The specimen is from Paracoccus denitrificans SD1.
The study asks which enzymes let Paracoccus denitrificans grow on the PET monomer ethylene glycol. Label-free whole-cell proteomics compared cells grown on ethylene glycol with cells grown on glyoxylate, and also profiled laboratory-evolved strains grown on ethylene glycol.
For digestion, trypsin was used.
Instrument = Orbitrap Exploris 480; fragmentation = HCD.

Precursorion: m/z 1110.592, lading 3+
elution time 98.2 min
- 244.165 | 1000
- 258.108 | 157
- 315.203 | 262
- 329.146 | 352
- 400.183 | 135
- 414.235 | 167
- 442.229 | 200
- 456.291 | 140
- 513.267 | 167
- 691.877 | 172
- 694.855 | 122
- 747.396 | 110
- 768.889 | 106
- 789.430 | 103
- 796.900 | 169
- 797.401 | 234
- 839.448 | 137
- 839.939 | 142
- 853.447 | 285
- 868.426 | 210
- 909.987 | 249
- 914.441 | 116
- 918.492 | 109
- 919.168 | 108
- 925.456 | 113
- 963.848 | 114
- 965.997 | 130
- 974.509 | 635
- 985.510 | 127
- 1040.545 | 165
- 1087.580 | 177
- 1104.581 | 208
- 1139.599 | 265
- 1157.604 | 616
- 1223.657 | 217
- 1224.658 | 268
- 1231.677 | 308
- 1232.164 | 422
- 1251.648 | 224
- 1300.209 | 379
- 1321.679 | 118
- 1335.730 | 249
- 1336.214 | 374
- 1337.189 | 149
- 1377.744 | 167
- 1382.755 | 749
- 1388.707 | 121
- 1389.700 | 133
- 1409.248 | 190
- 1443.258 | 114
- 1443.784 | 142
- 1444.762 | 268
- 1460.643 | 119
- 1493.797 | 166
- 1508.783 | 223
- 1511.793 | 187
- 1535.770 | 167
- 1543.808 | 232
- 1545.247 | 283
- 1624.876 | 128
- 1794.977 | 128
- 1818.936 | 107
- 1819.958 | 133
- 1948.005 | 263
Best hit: EGAAIAFAHGLNVHFGLIEPKPGVDVIMMAPK
Confidence in the match: fair
Could also be: GEAAIAFAHGLNVHFGLIEPKPGVDVIMMAPK - speculative
Two adjacent residues could be the other way round.
Neutral mass: 3328.754 Da
Peak annotations (first sequence): 244.165 (y2), 315.203 (y3), 789.430 (y7), 1157.604 (y11), 1382.755 (y13), 691.877 (y13²⁺), 1511.793 (y14), 1624.876 (y15), 1794.977 (y17), 1231.677 (y23²⁺), 1300.209 (y24²⁺), 1335.730 (y25²⁺), 1409.248 (y26²⁺), 1444.762 (y27²⁺), 258.108 (b3), 329.146 (b4), 442.229 (b5), 513.267 (b6), 868.426 (b9), 925.456 (b10), 1251.648 (b13), 1388.707 (b14), 694.855 (b14²⁺), 1535.770 (b15), 796.900 (b16²⁺), 853.447 (b17²⁺), 909.987 (b18²⁺), 1948.005 (b19), 974.509 (b19²⁺), 1543.808 (b30²⁺), 985.510 (y9-H2O), 1139.599 (y11-H2O), 1493.797 (y14-H2O), 747.396 (y14-H2O²⁺), 965.997 (b19-NH3²⁺), 414.235 (a5), 1223.657 (a13), 1104.581 (parent-H2O³⁺), 797.401 (b16²⁺ 13C), 1224.658 (a13 13C), 1389.700 (b14 13C)